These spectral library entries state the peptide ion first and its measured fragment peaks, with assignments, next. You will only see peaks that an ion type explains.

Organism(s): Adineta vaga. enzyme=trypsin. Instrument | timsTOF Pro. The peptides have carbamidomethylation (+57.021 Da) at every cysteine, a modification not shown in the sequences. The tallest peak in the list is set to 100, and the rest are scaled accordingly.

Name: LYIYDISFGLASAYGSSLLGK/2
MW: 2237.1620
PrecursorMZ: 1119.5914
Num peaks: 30
249.160 24 a2
277.154 25 b2
279.096 16 YD internal
390.244 30 b3
392.181 30 IYD internal
430.303 23 y4
505.263 20 IYDI internal
517.335 30 y5
553.309 14 b4
555.244 27 YIYD internal
661.384 13 y7
668.333 91 b5
753.422 15 a6
763.397 13 b6-H2O
781.416 100 b6
824.449 71 y8
850.426 16 b7-H2O
868.441 29 b7
895.494 16 y9
982.529 25 y10
997.510 27 b8-H2O
1053.562 21 y11
1063.039 17 y20²⁺
1072.542 17 b9
1110.583 22 precursor-H2O²⁺
1166.634 19 y12
1223.660 29 y13
1224.668 32 y13 iso1
1256.653 13 b11
1457.786 12 y15
Confidence in the match: 0.99

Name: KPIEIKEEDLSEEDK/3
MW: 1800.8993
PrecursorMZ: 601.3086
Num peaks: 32
259.094 8 EE internal
262.139 14 y2
340.189 19 PIE internal
373.172 7 y3-H2O
391.185 18 y3
410.750 8 b7-H2O²⁺
451.254 7 b4-NH3
484.274 7 b8²⁺
502.212 7 y4-H2O
520.229 12 y4
558.609 21 y14³⁺
564.335 7 b5-NH3
581.365 51 b5
595.306 29 precursor-H2O³⁺
595.636 56 precursor-NH3³⁺
598.329 13 b10²⁺
607.259 66 y5
611.278 21 y10²⁺
667.815 16 y11²⁺
702.339 9 y6-H2O
709.461 13 b6
710.412 10 PIEIKE internal
720.343 30 y6
723.336 12 y12-H2O²⁺
732.338 10 y12²⁺
770.884 15 b13²⁺
788.886 25 y13²⁺
828.896 16 y14-NH3²⁺
835.368 39 y7
837.408 100 y14²⁺
964.413 22 y8
1093.456 11 y9
Confidence in the match: 0.99

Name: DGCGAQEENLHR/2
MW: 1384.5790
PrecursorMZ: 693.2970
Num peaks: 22
218.059 10 GC internal
312.179 19 y2
461.146 23 b5
463.230 13 y7²⁺
527.255 20 y9²⁺
527.756 22 y9²⁺ iso1
539.301 17 y4
598.756 20 y10-NH3²⁺
607.276 26 y10²⁺
607.775 28 y10²⁺ iso1
635.788 32 y11²⁺
668.348 34 y5
684.790 38 precursor-NH3²⁺
779.382 13 y6-H2O
780.372 14 y6-NH3
797.390 98 y6
908.428 33 y7-NH3
925.446 70 y7
978.473 15 y8-H2O
979.458 18 y8-NH3
996.495 28 y8
1053.510 100 y9
Confidence in the match: 0.99

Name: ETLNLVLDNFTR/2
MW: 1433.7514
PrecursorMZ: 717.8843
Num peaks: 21
228.136 7 LN internal
326.172 7 b3-H2O
344.181 2 b3
440.214 14 b4-H2O
441.199 6 b4-NH3
442.266 5 TLNL internal
458.225 20 b4
537.278 23 y4
543.316 9 a5
553.298 24 b5-H2O
571.312 15 b5
652.305 41 y5
670.379 2 b6
709.372 5 precursor-NH3²⁺
748.364 4 y6-NH3
765.390 100 y6
846.451 14 y7-H2O
864.459 75 y7
977.541 25 y8
1074.562 5 y9-NH3
1091.580 29 y9
Confidence in the match: 0.99